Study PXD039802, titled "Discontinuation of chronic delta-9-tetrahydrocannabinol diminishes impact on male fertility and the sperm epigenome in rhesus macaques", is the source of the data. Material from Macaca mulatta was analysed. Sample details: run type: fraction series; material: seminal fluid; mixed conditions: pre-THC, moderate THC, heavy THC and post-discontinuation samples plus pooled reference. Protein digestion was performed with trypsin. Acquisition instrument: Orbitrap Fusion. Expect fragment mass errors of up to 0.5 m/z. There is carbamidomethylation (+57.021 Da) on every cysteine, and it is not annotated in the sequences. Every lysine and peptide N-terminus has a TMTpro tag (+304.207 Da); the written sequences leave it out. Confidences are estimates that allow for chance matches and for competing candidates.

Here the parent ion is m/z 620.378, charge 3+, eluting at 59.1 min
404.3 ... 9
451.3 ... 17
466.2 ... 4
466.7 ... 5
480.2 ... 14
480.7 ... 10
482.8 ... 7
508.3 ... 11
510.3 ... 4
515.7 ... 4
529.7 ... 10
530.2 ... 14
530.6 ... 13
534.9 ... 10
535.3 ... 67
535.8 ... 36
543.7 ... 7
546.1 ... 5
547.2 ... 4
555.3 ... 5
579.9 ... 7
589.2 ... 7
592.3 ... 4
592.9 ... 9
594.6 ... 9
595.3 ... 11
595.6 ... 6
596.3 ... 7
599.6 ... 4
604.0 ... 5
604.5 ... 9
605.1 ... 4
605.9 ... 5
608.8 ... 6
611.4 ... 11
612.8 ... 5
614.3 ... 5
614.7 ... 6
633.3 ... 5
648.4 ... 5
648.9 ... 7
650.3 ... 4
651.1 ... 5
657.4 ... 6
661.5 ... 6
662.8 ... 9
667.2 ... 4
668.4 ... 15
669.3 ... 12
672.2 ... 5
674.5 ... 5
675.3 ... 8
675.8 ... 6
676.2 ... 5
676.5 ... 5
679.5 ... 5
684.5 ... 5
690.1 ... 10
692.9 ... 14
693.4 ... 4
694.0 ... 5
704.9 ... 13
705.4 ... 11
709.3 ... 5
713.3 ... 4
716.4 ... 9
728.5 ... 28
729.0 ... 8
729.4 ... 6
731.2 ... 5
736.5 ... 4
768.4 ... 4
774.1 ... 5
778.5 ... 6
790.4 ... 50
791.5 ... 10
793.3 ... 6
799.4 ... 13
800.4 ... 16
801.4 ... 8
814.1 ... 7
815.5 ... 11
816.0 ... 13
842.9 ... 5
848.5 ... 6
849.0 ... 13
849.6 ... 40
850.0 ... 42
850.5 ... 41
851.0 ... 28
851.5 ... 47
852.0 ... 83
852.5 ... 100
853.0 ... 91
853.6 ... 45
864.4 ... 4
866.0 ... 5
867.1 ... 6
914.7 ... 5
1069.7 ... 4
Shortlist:
#1 VAAEDWKK (probable, 90%)
Mods: only the fixed ones | Molecular formula: C67[13C]21H142N14[15N]6O22 | Calculated mass: 1858.1134 Da | Explained intensity: 17% | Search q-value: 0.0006
Identified fragments:
| m/z | ion |
|---|---|
| 404.3 | b1 |
| 451.3 | y1 |
| 535.3 | y3++ |
| 592.9 | y4++ |
| 675.3 | b4 |
| 692.9 | y6++ |
| 704.9 | b7++ |
| 728.5 | y7++ |
| 790.4 | b5 |
| 791.5 | b5 isotope |
| 1069.7 | y3 |